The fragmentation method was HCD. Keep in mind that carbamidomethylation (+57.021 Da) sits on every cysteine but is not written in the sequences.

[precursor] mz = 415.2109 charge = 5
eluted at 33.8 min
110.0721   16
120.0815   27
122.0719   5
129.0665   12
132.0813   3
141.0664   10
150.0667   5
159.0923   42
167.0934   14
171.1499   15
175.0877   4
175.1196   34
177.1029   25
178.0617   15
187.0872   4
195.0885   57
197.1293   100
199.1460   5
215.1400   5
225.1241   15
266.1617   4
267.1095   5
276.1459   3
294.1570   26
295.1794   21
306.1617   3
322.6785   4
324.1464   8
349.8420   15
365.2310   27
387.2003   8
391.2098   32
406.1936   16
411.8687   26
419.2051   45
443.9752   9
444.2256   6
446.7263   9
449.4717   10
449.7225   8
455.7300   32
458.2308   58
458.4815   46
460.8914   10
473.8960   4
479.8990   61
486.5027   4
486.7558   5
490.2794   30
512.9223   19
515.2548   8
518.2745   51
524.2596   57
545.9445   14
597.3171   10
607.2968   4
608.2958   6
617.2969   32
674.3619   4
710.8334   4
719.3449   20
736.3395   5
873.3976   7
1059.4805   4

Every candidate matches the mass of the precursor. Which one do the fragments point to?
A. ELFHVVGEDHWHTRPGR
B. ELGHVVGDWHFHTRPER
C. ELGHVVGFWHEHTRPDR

Select C (ELGHVVGFWHEHTRPDR).

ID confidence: confident, 99%
Ions assigned: immonium H = 110.07, immonium F = 120.08, immonium W = 159.09, int. GH-CO = 167.09, int. VV-CO = 171.15, y(1) = 175.12, int. GH = 195.09, int. VV = 199.15, a(2) = 215.14, b(2)-H2O = 225.12, int. HE = 267.11, int. GHV = 294.16, y(5)++ = 322.68, int. WH = 324.15, y(8)+++ = 349.84, y(3) = 387.20, y(6)++ = 391.21, y(9)+++ = 411.87, b(4)-H2O = 419.21, y(7)-H2O++ = 446.73, y(7)++ = 455.73, y(10)+++ = 460.89, y(11)+++ = 479.90, y(12)+++ = 512.92, y(8)-H2O++ = 515.25, b(5)-H2O = 518.27, y(8)++ = 524.26, y(13)+++ = 545.94, y(9)-H2O++ = 608.30, y(9)++ = 617.30, b(7)-H2O = 674.36, y(11)-NH3++ = 710.83, y(11)++ = 719.34